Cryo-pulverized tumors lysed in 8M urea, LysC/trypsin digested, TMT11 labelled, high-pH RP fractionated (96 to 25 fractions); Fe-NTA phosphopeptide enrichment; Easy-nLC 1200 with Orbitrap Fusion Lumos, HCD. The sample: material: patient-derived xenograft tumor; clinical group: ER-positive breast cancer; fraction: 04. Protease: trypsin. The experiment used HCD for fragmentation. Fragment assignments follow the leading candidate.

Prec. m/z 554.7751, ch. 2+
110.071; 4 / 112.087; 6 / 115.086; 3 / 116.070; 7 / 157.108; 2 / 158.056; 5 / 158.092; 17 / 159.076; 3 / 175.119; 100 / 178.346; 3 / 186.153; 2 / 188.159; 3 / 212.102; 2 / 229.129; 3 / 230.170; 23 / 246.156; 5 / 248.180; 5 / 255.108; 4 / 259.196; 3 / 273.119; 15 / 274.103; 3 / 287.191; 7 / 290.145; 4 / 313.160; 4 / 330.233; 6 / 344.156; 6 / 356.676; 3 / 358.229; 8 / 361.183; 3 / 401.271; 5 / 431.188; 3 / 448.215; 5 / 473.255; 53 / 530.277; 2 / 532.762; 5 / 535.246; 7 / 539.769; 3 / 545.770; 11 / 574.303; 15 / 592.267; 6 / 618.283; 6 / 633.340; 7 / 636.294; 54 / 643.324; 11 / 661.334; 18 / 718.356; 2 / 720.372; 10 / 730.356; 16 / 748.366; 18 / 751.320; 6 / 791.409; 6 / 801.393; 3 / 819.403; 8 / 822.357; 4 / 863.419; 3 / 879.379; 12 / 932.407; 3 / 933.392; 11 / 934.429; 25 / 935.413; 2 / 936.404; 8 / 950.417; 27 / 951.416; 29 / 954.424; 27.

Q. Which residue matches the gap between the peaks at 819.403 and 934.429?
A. Here the gap is 115.026, a match for aspartate (D) with its residue mass of 115.027.

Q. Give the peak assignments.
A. y1 +R 175.12, y2 +D 290.15, y3 +A 361.18, y4 +S 448.22, y5 +S 535.25, y6 +T 636.29, y7 +D 751.32, y8 +A 822.36, b1 +[TMT6plex]-G 287.19, b2 +A 358.23, b3 +D 473.26, b4 +T 574.30, b5 +S 661.33, b6 +S 748.37, b7 +A 819.40, b8 +D 934.43, y1-H2O 157.11, y1-NH3 158.09, y2-NH3 273.12, y3-NH3 344.16, y4-NH3 431.19, y6-H2O 618.28, b5-H2O 643.32, b6-H2O 730.36, b7-H2O 801.39, a1 259.20, a2 330.23, a5 633.34, a6 720.37, a7 791.41, p-H2O++ 545.77, SA internal 159.08, SAD internal 274.10, imm. R-NH3 112.09, whole tag 230.17

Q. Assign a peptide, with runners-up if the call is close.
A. [TMT6plex]-GADTSSADR
Confidence: 99%
Runners-up: none

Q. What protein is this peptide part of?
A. Kinesin-like protein KIF2A (KIF2A, O00139, Homo sapiens), residues 464 to 472; the same sequence is also encoded elsewhere (other genes: 3).

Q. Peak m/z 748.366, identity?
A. m/z 748.366: b6, the first 6 residues (GADTSS), charge 1+.